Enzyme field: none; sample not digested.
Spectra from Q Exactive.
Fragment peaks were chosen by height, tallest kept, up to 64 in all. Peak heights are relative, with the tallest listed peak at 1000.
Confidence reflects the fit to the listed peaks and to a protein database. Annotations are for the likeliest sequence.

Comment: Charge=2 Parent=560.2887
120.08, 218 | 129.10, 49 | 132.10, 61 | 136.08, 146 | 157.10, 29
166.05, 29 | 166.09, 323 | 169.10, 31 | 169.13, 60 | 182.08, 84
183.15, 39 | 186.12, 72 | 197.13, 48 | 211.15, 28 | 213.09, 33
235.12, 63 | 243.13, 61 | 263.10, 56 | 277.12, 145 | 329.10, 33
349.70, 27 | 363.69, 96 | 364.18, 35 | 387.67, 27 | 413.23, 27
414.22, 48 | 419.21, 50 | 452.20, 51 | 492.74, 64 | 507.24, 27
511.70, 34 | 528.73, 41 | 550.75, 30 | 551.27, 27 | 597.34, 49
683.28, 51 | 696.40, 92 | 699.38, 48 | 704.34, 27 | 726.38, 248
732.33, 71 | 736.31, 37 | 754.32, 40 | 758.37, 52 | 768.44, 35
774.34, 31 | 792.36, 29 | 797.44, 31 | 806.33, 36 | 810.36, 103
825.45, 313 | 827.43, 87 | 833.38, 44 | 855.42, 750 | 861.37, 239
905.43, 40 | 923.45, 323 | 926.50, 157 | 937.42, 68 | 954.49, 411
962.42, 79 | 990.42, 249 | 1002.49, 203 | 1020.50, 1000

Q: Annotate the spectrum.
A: y1 +F (166.09), y6 (810.36), y7 +L (923.45), y8 +P (1020.50), b2 +VP (197.13), b6 (696.40), b7 +E (825.45), b7^2 (413.23), b8 +E (954.49), y2-18 (277.12), y6-18 (792.36), y8-18 (1002.49), a2 (169.13), a8 (926.50), int PL-28 (183.15), int PL (211.15), int PLRTE (597.34), int PLRTEE (726.38)

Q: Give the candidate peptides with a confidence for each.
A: VPLRTEEEF
Estimated probability: 99%